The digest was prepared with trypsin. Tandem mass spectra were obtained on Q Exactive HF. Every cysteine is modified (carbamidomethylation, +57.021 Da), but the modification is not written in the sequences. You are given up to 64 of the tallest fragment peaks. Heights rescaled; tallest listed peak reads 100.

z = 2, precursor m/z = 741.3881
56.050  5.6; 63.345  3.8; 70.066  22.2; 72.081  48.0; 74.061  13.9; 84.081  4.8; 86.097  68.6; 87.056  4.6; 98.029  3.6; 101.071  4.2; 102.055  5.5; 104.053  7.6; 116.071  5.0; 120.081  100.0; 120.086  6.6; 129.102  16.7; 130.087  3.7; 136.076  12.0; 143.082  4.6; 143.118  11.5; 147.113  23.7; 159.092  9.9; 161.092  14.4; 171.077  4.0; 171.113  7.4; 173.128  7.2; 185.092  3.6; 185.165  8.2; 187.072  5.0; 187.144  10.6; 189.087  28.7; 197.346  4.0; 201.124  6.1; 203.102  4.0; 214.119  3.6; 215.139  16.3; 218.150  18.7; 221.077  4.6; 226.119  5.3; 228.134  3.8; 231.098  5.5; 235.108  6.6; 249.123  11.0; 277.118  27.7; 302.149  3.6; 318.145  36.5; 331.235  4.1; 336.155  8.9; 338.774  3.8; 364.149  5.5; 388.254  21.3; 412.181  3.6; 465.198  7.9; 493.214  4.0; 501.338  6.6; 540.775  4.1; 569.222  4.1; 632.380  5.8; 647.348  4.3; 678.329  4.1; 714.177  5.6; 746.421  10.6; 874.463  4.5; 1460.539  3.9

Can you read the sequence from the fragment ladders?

Precursor record: m/z 741.3881 | charge 2+ | neutral mass 1480.762 Da.

y series, C-terminal residue first, counted from water plus a proton (19.018):
y1 147.113: +128.095 = K
y2 218.150: +71.037 = A
y3 331.235: +113.085 = L/I
y4 388.254: +57.019 = G
y5 501.338: +113.084 = L/I
y6 632.380: +131.042 = M
y7 746.421: +114.041 = N
MH+ - last y ion: 735.35 = an unresolved gap

The b ladder begins at 1.007 (a proton) and is read from the N-terminus:
b2 189.087: +188.080 = maybe G + M, or S + T; order not shown
b3 336.155: +147.068 = F
b4 465.198: +129.043 = E

Joining the ladders at b 465.198 and y 746.421: 271.16 = an unresolved gap

These steps get as far as (188.080 Da)FE(271.16 Da)NMLGLAK, leaving the gaps open. L stands for leucine or isoleucine, which have the same mass.

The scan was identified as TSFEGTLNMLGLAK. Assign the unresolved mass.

188.080 Da is TS, whose residues add up to 188.080.
271.16 Da is GTL, whose residues add up to 271.153.
The peptide's calculated mass is 1480.760 Da.

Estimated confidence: secure
Identified fragments: y(1) (147.113); y(2) (218.150); y(3) (331.235); y(4) (388.254); y(5) (501.338); y(6) (632.380); y(7) (746.421); y(12)++ (647.348); b(2) (189.087); b(3) (336.155); b(4) (465.198); y(1)-H2O (129.102); y(1)-NH3 (130.087); y(2)-NH3 (201.124); b(2)-H2O (171.077); b(3)-H2O (318.145); a(1) (74.061); a(2) (161.092); internal-LG-CO (143.118); internal-LG (171.113); internal-EG (187.072); internal-TL-CO (187.144); internal-TL (215.139); internal-LN (228.134); internal-SF (235.108); internal-FE-CO (249.123); internal-FE (277.118); internal-SFE (364.149); K-NH3 immonium (84.081); L/I immonium (86.097); N immonium (87.056); E immonium (102.055); M immonium (104.053); F immonium (120.081)